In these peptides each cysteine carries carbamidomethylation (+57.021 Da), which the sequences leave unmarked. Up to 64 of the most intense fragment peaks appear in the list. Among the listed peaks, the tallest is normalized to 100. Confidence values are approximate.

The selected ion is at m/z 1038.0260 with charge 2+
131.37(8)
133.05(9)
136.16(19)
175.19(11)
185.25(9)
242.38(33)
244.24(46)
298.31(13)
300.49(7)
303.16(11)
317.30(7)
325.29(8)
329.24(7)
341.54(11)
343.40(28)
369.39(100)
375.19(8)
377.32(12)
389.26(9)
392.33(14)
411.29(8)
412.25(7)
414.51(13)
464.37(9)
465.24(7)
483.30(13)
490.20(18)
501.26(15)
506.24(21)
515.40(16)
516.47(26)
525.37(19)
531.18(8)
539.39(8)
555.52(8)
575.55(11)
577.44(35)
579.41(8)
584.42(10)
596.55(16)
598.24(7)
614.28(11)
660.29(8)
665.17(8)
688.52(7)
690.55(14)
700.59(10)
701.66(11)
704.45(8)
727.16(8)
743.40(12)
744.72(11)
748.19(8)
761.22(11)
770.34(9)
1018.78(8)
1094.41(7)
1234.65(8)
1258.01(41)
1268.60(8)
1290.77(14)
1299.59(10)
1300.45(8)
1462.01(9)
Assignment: DQVASLSSGVIQEALANNMK
ID confidence: 0.99
Mods: none
Molecular formula: C86H147N25O32S
Monoisotopic mass: 2074.0365 Da
Error: +0.5 ppm
Organism: Mus musculus
Neutral mass: 2074.037 Da
Residues the ladder does not order: D1-Q2, S8-I11, Q12-A14, N18-K20
Peak annotations:
244.24	b2+
577.44	y5+
343.40	b3+
506.24	y4+
596.55	b6-H2O+
501.26	b5+
690.55	y6+
392.33	y3+
483.30	b5-H2O+
414.51	b4+
743.40	y7-H2O+
614.28	b6+
701.66	b7+
770.34	b8-H2O+
1462.01	y14+
325.29	b3-H2O+
1018.78	y9+

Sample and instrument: This sample is of Mus musculus origin. The study profiles the retinal proteome of three inherited retinal degeneration mouse models (rd10, RhoP23H/WT and Rpe65 knockout) against age- and sex-matched wild-type mice to find shared disease pathways and drug targets in retinitis pigmentosa. Cohorts were raised at two institutions and measured in three facilities with data-dependent or data-independent acquisition. The runs here are P23H heterozygous retinas from one data-dependent acquisition cohort. Experimental condition: material: retina; genotype: RhoP23H/WT heterozygous; health: retinitis pigmentosa model (autosomal dominant). Proteolysis: trypsin. Recorded with HCD fragmentation (instrument: Orbitrap Fusion Lumos). MS2 resolution: low (0.5 m/z tolerance).